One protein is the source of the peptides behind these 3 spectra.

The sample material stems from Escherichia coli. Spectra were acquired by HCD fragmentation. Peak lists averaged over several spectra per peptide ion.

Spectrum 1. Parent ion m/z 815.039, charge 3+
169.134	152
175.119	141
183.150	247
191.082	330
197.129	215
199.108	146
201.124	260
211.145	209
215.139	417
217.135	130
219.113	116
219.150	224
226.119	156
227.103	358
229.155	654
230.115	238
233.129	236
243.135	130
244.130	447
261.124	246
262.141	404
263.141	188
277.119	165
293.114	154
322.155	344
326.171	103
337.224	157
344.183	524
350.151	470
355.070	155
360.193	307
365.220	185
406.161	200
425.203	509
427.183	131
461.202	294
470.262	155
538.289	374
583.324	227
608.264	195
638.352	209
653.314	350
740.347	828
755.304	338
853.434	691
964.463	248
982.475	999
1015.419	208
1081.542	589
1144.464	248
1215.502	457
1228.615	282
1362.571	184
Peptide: YWFEEPYEAFVELSDLYDK 0.99
Labelled peaks:
982.48 → y8
740.35 → y6
853.43 → y7
1081.54 → y9
425.20 → y3
350.15 → b2
1215.50 → b9
244.13 → y2-H2O
215.14 → int(EL-CO)
262.14 → y2
538.29 → y4
227.10 → int(EP)
653.31 → y5
322.16 → a2
755.30 → b5
461.20 → int(PYEA)
1228.62 → y10
201.12 → int(LS)
1144.46 → b8
964.46 → y8-H2O
261.12 → int(PY)
233.13 → int(PY-CO)
1015.42 → b7
406.16 → int(FEE)
608.26 → int(PYEAF)
1362.57 → b10
277.12 → int(FE)
293.11 → int(YE)
199.11 → int(EP-CO)
243.14 → int(EL)
219.11 → int(AF)

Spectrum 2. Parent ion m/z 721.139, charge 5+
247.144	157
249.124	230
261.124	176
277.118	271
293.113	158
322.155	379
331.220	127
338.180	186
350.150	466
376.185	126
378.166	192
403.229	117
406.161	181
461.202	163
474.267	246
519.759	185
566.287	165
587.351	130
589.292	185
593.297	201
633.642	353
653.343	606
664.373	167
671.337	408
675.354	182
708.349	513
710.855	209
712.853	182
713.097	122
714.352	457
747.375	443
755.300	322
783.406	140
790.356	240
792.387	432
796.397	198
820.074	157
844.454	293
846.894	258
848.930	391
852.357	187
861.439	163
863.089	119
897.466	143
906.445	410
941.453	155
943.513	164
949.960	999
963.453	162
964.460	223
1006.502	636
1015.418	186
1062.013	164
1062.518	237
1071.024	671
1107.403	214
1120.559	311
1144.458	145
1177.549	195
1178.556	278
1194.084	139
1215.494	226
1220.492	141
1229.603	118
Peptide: YWFEEPYEAFVELSDLYDKHIHDQSERR 0.99
Labelled peaks:
949.96 → y15++
1071.02 → y17++
1006.50 → y16++
653.34 → y10++
350.15 → b2
714.35 → y17+++
747.38 → y18+++
792.39 → y12++
906.45 → y14++
671.34 → y16+++
848.93 → y13++
322.16 → a2
633.64 → y15+++
755.30 → b5
1120.56 → y18++
277.12 → int(FE)
1062.52 → y17-NH3++
249.12 → int(FE-CO)
1215.49 → b9
710.86 → y11++
796.40 → y19+++
852.36 → b6
338.18 → y5++
1015.42 → b7
589.29 → y9++
675.35 → y5
406.16 → int(FEE)
261.12 → int(PY)
566.29 → y13+++
1062.01 → y17-H2O++
461.20 → int(PYEA)
293.11 → int(YE)
247.14 → int(FV)
820.07 → y20+++
941.45 → y15-NH3++
1144.46 → b8
1194.08 → y19++
331.22 → y2
376.19 → int(FVE)
863.09 → y21+++
1229.60 → y20++

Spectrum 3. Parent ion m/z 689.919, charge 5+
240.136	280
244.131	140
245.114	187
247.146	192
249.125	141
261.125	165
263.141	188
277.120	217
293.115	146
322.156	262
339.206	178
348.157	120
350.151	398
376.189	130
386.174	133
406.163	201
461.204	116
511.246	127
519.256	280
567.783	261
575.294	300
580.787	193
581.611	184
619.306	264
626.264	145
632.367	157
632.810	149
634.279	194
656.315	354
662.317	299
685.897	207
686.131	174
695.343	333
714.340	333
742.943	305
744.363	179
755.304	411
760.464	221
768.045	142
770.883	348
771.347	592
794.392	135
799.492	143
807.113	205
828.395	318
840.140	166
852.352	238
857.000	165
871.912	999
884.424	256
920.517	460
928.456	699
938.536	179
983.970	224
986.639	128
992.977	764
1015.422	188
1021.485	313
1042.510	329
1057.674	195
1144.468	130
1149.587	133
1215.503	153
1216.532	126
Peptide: YWFEEPYEAFVELSDLYDKHIHDQSER 0.99
Labelled peaks:
871.91 → y14++
992.98 → y16++
928.46 → y15++
771.35 → y6
755.30 → b5
350.15 → b2
770.88 → y12++
695.34 → y17+++
714.34 → y11++
1042.51 → y17++
828.40 → y13++
1021.49 → y8
575.29 → y9++
662.32 → y16+++
519.26 → y4
619.31 → y15+++
322.16 → a2
884.42 → y7
852.35 → b6
983.97 → y16-H2O++
277.12 → int(FE)
406.16 → int(FEE)
634.28 → y5
247.15 → int(FV)
1015.42 → b7
581.61 → y14+++
744.36 → y18+++
261.13 → int(PY)
1215.50 → b9
632.81 → y10++
293.12 → int(YE)
626.26 → b4
768.05 → y19+++
249.13 → int(FE-CO)
244.13 → int(DK)
386.17 → y6++
1149.59 → y9
376.19 → int(FVE)
1144.47 → b8
511.25 → y8++
348.16 → int(EAF)
461.20 → int(PYEA)

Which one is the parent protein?
Spermidine N(1)-acetyltransferase (speG, P0A951).

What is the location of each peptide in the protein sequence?
YWFEEPYEAFVELSDLYDK (32-50), YWFEEPYEAFVELSDLYDKHIHDQSER (32-58), YWFEEPYEAFVELSDLYDKHIHDQSERR (32-59).

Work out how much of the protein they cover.
Sequence coverage: 28/186 residues, 15%.